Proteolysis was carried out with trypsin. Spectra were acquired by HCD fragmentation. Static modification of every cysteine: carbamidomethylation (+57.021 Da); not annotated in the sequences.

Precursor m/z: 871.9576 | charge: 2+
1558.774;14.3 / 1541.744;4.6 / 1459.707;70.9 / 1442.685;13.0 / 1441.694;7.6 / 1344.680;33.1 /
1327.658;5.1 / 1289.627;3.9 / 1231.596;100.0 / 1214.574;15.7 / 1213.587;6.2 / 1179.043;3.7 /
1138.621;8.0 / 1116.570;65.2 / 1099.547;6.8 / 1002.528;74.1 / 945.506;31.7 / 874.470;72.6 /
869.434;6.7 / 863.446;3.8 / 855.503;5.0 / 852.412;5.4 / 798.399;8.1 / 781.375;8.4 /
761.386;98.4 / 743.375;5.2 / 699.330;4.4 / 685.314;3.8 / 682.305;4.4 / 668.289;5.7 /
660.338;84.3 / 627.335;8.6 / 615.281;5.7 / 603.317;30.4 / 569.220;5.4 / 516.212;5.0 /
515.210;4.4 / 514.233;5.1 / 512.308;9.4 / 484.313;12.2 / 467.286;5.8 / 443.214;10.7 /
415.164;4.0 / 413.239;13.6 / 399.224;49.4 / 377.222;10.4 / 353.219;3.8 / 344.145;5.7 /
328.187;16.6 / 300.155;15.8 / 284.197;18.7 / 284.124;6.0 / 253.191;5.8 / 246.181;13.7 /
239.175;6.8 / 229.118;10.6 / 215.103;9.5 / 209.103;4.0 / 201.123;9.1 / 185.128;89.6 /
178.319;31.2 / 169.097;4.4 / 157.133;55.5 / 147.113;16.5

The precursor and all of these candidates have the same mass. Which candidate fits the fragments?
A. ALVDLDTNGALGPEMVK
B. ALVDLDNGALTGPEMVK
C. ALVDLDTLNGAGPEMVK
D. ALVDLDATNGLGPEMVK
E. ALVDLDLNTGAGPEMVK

Which one? B, ALVDLDNGALTGPEMVK. Matched b and y ions per candidate: 15 for A, 21 for B, 15 for C, 15 for D and 15 for E.

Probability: 99%
Assignments:
147.113 y1
246.181 y2
377.222 y3
603.317 y5
660.338 y6
761.386 y7
874.470 y8
945.506 y9
1002.528 y10
1116.570 y11
1231.596 y12
1344.680 y13
1459.707 y14
1558.774 y15
185.128 b2
284.197 b3
399.224 b4
512.308 b5
627.335 b6
798.399 b8
869.434 b9
743.375 y7-H2O
1099.547 y11-NH3
1213.587 y12-H2O
1214.574 y12-NH3
1327.658 y13-NH3
1441.694 y14-H2O
1442.685 y14-NH3
1541.744 y15-NH3
781.375 b8-NH3
852.412 b9-NH3
157.133 a2
484.313 a5
863.446 precursor-NH3^2+
201.123 int DL-CO
215.103 int VD
229.118 int DL
284.124 int GPE
328.187 int LVD
344.145 int DLD
415.164 int GPEM
443.214 int VDLD